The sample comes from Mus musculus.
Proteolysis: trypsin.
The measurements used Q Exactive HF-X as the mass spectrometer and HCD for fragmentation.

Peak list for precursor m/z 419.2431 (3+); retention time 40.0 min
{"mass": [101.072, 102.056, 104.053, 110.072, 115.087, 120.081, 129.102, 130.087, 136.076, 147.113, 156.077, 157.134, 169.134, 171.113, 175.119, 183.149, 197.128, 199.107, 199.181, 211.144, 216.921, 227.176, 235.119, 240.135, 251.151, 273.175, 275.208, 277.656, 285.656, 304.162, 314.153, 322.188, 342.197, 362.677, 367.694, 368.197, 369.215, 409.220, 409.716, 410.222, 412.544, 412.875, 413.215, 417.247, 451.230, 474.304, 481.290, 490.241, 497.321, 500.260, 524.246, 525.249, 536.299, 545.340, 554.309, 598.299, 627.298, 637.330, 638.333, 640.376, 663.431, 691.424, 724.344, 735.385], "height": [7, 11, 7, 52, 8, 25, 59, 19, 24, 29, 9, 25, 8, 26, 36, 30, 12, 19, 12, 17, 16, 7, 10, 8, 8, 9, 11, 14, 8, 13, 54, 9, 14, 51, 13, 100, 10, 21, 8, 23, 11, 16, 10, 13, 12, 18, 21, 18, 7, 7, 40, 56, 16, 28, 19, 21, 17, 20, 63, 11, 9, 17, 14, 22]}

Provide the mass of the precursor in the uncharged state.
1254.707 Da, obtained as 3 × (m/z − 1.00728).

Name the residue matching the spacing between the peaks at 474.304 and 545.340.
Peak-to-peak difference 71.036; matches alanine (A), residue mass 71.037.

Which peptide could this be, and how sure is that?
1. AIHEFLAAQKK (0.99)

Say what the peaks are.
mz,ion
129.102,y1-H2O
110.072,immonium H
147.113,y1
545.340,y5
120.081,immonium F
157.134,a2
598.299,b5
130.087,y1-NH3
474.304,y4
536.299,y9++
451.230,b4
275.208,y2
102.056,immonium E
273.175,y5++
322.188,b3
101.072,immonium Q